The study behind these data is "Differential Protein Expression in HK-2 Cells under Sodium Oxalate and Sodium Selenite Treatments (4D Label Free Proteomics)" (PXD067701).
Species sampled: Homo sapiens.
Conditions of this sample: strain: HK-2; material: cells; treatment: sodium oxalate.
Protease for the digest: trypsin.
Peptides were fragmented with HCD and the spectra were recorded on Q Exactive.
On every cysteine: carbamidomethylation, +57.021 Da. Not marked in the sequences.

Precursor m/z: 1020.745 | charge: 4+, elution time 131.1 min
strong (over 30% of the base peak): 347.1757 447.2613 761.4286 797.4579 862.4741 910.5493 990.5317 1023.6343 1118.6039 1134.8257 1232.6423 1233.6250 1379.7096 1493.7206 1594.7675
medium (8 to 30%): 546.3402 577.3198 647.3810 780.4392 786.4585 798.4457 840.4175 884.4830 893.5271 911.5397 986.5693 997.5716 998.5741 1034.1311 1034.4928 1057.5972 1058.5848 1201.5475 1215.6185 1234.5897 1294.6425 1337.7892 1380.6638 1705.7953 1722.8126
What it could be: unassigned